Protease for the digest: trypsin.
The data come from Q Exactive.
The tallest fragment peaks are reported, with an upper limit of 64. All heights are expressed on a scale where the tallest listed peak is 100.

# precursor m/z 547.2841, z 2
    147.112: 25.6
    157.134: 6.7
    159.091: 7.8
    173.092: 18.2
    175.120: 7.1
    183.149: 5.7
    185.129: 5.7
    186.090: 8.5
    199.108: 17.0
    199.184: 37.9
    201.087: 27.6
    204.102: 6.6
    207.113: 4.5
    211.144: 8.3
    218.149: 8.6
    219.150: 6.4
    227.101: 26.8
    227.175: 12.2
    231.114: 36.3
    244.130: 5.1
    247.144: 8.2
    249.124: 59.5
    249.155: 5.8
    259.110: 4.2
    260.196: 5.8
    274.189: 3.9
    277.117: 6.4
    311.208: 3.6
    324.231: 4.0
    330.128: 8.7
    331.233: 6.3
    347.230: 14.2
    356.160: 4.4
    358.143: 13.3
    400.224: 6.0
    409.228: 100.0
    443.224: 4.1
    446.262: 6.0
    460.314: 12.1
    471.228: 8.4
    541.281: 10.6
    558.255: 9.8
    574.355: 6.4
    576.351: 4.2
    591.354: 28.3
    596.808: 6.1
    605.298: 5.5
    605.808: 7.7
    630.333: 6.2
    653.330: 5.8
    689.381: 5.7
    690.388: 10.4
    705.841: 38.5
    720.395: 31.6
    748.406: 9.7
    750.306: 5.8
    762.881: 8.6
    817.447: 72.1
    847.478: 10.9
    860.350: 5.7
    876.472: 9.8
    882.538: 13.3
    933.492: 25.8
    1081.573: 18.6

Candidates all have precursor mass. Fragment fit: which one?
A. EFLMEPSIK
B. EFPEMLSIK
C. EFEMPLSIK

B fits best. Ion types: b and y; matched: 6 for A, 9 for B and 7 for C.

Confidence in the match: secure
Fragment annotation: 147.11 y1 | 199.11 internal-PE-CO | 227.10 internal-PE | 249.12 a2 | 259.11 b2-H2O | 260.20 y2 | 277.12 b2 | 347.23 y3 | 356.16 b3-H2O | 358.14 internal-PEM | 400.22 y7-H2O++ | 409.23 y7++ | 460.31 y4 | 471.23 internal-PEML | 558.26 internal-PEMLS | 591.35 y5 | 720.40 y6 | 817.45 y7